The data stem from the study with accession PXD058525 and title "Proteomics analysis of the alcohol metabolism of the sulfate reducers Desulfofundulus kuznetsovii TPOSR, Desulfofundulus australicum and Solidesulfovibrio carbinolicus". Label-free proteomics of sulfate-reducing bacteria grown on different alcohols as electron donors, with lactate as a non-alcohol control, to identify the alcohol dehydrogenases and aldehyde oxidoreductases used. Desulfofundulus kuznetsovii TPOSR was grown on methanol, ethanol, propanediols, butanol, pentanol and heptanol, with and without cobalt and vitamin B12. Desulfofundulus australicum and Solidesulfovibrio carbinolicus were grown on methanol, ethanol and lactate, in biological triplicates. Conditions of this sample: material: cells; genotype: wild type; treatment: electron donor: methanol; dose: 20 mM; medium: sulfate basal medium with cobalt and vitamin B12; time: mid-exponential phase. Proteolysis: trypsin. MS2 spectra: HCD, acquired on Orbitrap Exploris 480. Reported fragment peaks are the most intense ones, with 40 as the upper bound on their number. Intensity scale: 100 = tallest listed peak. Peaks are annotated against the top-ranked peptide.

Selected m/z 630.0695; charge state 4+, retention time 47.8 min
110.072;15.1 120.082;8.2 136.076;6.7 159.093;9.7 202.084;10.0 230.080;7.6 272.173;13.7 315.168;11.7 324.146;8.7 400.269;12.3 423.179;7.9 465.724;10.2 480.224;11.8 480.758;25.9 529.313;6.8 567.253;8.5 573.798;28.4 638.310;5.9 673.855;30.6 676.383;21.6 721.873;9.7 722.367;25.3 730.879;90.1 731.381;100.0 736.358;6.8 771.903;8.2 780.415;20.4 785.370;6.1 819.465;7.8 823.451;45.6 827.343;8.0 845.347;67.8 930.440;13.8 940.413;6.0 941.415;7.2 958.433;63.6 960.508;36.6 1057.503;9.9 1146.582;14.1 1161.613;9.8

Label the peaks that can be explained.
272.173 is y2 +PR; 400.269 is y3 +K; 529.313 is y4 +E; 676.383 is y5 +F; 823.451 is y6 +F; 960.508 is y7 +H; 480.758 is y7^2+; 1146.582 is y8 +W; 573.798 is y8^2+; 673.855 is y10^2+ +SL; 730.879 is y11^2+ +N; 780.415 is y12^2+ +V; 230.080 is b2 +DN; 480.224 is b4 +IH; 567.253 is b5 +S; 845.347 is b7 +YD; 423.179 is b7^2+; 958.433 is b8 +L; 1057.503 is b9 +V; 721.873 is y11-18^2+; 722.367 is y11-17^2+; 771.903 is y12-17^2+; 827.343 is b7-18; 940.413 is b8-18; 941.415 is b8-17; 202.084 is a2; 315.168 is a3; 930.440 is a8; 324.146 is internal-WH; 110.072 is immonium H; 120.082 is immonium F; 136.076 is immonium Y; 159.093 is immonium W; 731.381 is y11^2+ isotope

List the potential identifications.
DNIHSYDLVNSLWHFFEKPR
How sure: 99%